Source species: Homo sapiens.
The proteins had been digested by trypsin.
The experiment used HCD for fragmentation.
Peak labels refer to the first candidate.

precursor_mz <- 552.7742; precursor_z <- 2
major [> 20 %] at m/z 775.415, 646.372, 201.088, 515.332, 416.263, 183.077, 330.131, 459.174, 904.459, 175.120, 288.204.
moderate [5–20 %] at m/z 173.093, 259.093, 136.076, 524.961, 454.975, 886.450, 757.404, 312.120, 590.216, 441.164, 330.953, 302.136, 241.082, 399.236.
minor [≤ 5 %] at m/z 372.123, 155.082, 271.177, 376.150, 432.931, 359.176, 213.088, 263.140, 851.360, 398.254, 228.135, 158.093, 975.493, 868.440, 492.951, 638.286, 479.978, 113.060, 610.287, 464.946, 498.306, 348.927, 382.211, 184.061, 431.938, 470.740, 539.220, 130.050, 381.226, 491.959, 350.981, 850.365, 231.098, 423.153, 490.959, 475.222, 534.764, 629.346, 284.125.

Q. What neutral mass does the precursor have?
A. 1103.534 Da, calculated as (m/z − 1.00728) × 2.

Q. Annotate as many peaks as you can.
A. 175.120 y1 | 288.204 y2 | 416.263 y3 | 515.332 y4 | 646.372 y5 | 775.415 y6 | 904.459 y7 | 975.493 y8 | 130.050 b1 | 201.088 b2 | 330.131 b3 | 459.174 b4 | 590.216 b5 | 158.093 y1-NH3 | 271.177 y2-NH3 | 398.254 y3-H2O | 399.236 y3-NH3 | 498.306 y4-NH3 | 629.346 y5-NH3 | 757.404 y6-H2O | 886.450 y7-H2O | 183.077 b2-H2O | 312.120 b3-H2O | 441.164 b4-H2O | 173.093 a2 | 302.136 a3 | 228.135 int. VQ | 231.098 int. EE-CO | 241.082 int. EE-H2O | 259.093 int. EE | 359.176 int. MVQ

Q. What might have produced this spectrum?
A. [+42.0106]-SAEEMVQIR
Probability: 99%

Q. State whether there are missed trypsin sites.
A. Missed sites: 0.

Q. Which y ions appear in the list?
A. y1, y2, y3, y4, y5, y6, y7 and y8.

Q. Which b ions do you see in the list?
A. b1, b2, b3, b4 and b5.